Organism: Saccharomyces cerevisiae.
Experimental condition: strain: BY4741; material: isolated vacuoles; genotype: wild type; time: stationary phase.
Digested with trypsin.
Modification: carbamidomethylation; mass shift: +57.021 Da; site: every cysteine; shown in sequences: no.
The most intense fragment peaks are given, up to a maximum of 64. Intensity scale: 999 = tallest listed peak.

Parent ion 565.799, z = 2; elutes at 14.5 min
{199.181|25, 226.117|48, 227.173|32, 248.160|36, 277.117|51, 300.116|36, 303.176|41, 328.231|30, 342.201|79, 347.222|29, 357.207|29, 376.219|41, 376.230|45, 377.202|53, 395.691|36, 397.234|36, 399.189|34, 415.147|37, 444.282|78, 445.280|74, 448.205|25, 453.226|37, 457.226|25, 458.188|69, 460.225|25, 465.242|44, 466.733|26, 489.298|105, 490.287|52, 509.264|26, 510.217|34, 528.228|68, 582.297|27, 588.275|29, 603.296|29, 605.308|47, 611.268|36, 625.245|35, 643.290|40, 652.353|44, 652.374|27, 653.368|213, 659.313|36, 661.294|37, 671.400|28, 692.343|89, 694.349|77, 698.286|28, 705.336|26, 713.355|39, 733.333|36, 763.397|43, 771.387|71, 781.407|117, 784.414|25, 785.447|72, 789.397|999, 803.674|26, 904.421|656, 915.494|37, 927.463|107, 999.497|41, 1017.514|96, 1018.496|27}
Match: IIDPSDLTEK
Reliability: firm, 99%
Mods: none; Formula: C49H83N11O19; Intensity explained: 51%; Bond coverage: 7 of 9; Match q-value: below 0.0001; Protein match: Guanine nucleotide-exchange factor SEC12 (SEC12, P11655); Residues: 158-167; Taxon: Saccharomyces cerevisiae; Order not fixed by the main ion series: T8-K10
Ions assigned: a2 = 199.181, b2 = 227.173, internal-DPS = 300.116, b3 = 342.201, y3 = 377.202, internal-DPSD = 415.147, y4 = 490.287, y9 2+ = 509.264, y5 = 605.308, internal-PSDLTE = 643.290, y6 = 692.343, y7-H2O = 771.387, y7 = 789.397, y8 = 904.421, y9-H2O = 999.497, y9 = 1017.514